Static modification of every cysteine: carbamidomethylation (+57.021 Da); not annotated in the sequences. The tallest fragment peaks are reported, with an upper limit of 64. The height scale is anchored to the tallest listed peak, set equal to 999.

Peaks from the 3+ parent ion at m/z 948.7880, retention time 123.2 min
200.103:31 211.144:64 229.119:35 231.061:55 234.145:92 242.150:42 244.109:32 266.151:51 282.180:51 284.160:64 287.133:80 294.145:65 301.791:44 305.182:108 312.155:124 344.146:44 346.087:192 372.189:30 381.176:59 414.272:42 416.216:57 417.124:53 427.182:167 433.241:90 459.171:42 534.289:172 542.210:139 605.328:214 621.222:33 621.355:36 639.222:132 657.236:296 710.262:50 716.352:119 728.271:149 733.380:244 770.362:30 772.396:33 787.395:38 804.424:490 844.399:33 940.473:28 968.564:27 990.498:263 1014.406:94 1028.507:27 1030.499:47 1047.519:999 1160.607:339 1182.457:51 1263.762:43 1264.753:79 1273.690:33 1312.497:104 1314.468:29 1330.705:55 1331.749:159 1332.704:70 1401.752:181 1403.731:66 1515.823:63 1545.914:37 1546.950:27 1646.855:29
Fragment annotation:
ion	m/z
int(AQ)	200.103
int(ID)	229.119
int(DD)	231.061
y2+	234.145
int(LAG)	242.150
int(GW)	244.109
a3+	284.160
int(GQT)	287.133
b3-H2O+	294.145
y3+	305.182
b3+	312.155
int(IDD)	344.146
int(DDD)	346.087
int(AQAT)	372.189
y4-NH3+	416.216
int(DDDA)	417.124
b4+	427.182
y4+	433.241
int(IDDD)	459.171
y5+	534.289
b5+	542.210
y6+	605.328
b6-H2O+	639.222
b6+	657.236
b7-H2O+	710.262
y7-NH3+	716.352
b7+	728.271
y7+	733.380
y8-NH3+	787.395
y8+	804.424
y9+	990.498
b10+	1014.406
y10-NH3+	1030.499
y10+	1047.519
y11+	1160.607
b12-NH3+	1182.457
y12+	1273.690
b13-H2O+	1312.497
y13+	1330.705
y14+	1401.752
Best match: (pyro)-QSIDDDAGQTGQMLAGLLGWAQATQASK (secure)
PTMs: cyclisation to pyroglutamate on the N-terminus | Formula: C120H190N34O44S | Precursor error: +0.9 ppm | Explained intensity: 83% | Bond coverage: 19 of 27 | Protein match: Probable electron transfer flavoprotein subunit beta (SMACR_04787, A0A8S9A5B2) | Residues: 190-217 | Neutral mass: 2843.342 Da | Order taken from the database: Q1-I3, G8-T10, G11-L14, S27-K28

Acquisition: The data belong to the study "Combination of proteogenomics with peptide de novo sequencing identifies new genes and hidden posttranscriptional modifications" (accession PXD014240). Sample: Sordaria macrospora. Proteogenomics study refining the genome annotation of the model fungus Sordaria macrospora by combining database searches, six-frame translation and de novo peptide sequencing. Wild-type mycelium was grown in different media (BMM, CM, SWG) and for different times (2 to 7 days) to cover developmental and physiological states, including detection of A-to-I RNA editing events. Sample conditions: strain: R19027 (wild type); genotype: wild type; genome: PRJNA391581; material: mycelium; time: 7 days; medium: BMM liquid medium; method: trypsin digestion, pH 8. Cleavage enzyme: trypsin.